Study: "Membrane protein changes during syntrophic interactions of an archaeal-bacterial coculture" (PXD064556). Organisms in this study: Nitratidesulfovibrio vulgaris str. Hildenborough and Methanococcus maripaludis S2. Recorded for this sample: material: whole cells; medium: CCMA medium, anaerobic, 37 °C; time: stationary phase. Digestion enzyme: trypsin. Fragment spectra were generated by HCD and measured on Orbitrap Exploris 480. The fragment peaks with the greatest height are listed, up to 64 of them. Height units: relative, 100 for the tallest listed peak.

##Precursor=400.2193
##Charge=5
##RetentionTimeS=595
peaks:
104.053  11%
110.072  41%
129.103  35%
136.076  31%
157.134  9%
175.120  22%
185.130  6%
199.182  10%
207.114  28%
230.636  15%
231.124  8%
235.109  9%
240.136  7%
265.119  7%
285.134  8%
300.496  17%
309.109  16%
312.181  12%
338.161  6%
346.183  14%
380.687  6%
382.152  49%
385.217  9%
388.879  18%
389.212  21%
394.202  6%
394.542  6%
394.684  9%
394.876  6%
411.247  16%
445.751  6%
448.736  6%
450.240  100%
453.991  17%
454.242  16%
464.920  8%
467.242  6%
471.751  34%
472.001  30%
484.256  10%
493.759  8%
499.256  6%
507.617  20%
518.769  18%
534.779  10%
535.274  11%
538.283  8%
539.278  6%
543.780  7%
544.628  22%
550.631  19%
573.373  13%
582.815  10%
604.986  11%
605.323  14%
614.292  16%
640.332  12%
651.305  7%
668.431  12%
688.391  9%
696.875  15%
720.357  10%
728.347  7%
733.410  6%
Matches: {"IAYEKLDKHPVNEERR": 0.99}
Chemical formula: C87H141N27O27
Theoretical neutral mass: 1996.0490 Da
Precursor error: +5.5 ppm
Share of listed intensity explained: 47%
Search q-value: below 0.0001
Protein: 2,3-bisphosphoglycerate-independent phosphoglycerate mutase (apgM, Q6LXB3)
Position in protein: 193-208
Species: Methanococcus maripaludis
Neutral mass: 1996.060 Da
Residues the ladder does not order: I1-A2, P10-E13, E14-R15
Fragment assignments: 450.240 is y_7^2, 110.072 is immonium H, 136.076 is immonium Y, 207.114 is internal-AY-CO, 175.120 is y_1, 389.212 is y_9^3 13C, 507.617 is y_12^3, 550.631 is y_13^3, 518.769 is y_8^2, 388.879 is y_9^3, 300.496 is y_7^3, 696.875 is y_11^2, 230.636 is y_3^2, 605.323 is y_14^3 13C, 346.183 is y_8^3, 640.332 is y_10^2, 604.986 is y_14^3, 582.815 is y_9^2, 157.134 is a_2, 235.109 is internal-AY, 464.920 is y_11^3, 185.130 is b_2